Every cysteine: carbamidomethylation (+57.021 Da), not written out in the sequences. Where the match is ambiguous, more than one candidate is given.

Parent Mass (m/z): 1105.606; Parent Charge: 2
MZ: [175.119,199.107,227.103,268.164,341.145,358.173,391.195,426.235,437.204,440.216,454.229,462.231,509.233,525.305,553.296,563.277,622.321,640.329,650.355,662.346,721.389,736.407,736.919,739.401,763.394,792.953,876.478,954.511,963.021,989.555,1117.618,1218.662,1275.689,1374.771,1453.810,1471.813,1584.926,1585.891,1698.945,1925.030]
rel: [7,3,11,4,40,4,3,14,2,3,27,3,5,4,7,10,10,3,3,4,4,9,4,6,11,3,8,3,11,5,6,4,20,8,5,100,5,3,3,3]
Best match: VSVPENLPVGTQLLTVTATDR
Match probability: 99%
PTMs: none | Monoisotopic mass: 2209.1954 Da | Share of listed intensity explained: 84% | Backbone bonds with an ion: 16 of 20 | Neutral mass: 2209.197 Da | Stretches of unproven order: V1-V3, P4-E5, T19-D20
Marked peaks: 175.119 = y1 | 199.107 = internal PE-CO | 227.103 = internal PE | 268.164 = b3-H2O | 341.145 = internal PEN | 391.195 = y3 | 440.216 = internal VPEN | 454.229 = internal PENL | 462.231 = y4 | 563.277 = y5 | 650.355 = internal PENLPV | 662.346 = y6 | 721.389 = b7-H2O | 736.407 = y14^2 | 739.401 = b7 | 763.394 = y7 | 792.953 = y15^2 | 876.478 = y8 | 954.511 = y18-NH3^2 | 963.021 = y18^2 | 989.555 = y9 | 1117.618 = y10 | 1218.662 = y11 | 1275.689 = y12 | 1374.771 = y13 | 1453.810 = y14-H2O | 1471.813 = y14 | 1698.945 = y16 | 1925.030 = y18

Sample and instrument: Experimental condition: run type: standard. Spectra were acquired by HCD fragmentation. These are synthetic peptides, not a digest.